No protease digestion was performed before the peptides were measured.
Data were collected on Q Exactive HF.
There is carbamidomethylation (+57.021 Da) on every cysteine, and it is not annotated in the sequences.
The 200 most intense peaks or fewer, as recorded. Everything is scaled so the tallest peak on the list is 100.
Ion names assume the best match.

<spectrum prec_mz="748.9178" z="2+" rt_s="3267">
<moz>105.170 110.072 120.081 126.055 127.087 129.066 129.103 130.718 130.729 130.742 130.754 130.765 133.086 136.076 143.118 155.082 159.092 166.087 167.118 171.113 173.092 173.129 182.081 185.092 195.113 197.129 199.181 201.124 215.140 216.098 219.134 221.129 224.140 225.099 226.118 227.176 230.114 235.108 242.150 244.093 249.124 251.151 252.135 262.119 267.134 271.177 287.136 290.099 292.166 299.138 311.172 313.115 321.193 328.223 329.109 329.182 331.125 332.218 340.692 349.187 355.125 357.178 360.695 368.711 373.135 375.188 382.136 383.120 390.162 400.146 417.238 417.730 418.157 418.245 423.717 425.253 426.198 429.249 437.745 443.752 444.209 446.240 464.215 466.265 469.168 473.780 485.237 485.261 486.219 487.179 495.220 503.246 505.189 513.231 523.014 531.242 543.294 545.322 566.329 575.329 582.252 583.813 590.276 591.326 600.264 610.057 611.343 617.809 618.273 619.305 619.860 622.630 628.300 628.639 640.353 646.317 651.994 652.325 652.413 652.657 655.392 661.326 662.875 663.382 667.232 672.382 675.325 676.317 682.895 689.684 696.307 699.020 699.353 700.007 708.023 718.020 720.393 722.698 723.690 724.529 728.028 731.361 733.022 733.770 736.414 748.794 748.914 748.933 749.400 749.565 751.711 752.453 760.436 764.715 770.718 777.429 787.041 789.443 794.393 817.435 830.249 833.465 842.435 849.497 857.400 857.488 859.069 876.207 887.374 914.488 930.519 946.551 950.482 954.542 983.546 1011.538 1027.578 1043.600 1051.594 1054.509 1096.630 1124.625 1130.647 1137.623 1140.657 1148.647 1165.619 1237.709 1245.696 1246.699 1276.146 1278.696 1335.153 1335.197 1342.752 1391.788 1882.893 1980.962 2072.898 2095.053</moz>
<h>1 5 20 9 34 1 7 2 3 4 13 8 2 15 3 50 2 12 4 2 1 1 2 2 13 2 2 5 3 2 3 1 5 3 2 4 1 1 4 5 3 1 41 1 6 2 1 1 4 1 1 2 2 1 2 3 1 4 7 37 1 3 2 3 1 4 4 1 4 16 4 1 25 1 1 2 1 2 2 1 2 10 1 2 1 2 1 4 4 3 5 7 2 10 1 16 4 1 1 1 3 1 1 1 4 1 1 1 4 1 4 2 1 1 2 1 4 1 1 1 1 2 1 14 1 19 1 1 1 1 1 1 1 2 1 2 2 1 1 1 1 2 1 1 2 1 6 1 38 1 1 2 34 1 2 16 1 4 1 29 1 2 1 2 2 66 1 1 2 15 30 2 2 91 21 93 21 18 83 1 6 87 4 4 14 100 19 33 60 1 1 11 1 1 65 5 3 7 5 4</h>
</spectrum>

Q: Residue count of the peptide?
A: 15 amino acid residues.

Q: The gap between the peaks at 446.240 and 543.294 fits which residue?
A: Gap of 97.054 observed, consistent with residue mass 97.053 for proline (P).

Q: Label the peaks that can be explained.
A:
219.134: y2
332.218: y3
566.329: y5
663.382: y6
760.436: y7
857.488: y8
429.249: y8++
954.542: y9
1051.594: y10
1148.647: y11
1245.696: y12
1342.752: y13
155.082: b2
252.135: b3
349.187: b4
446.240: b5
543.294: b6
1165.619: b12
1278.696: b13
1391.788: b14
201.124: y2-H2O
1130.647: y11-H2O
662.875: y13-H2O++
127.087: a2
224.140: a3
321.193: a4
418.245: a5
1137.623: a12
748.914: precursor++
167.118: int. PP-CO
195.113: int. PP
199.181: int. LL-CO
227.176: int. LL
251.151: int. HL
292.166: int. PPP
655.392: int. PPPHLL
110.072: imm. H
1246.699: y12 isotope

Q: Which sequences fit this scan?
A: GPPPPPPPPPPHLLS (99%)

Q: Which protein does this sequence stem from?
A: Survival motor neuron protein (SMN1, Q16637), residues 216 to 230.

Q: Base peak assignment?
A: m/z 1148.647 is identified as y11, representing the last 11 residues (PPPPPPPHLLS), charge 1+.

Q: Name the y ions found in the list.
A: y2, y3, y5, y6, y7, y8, y9, y10, y11, y12 and y13.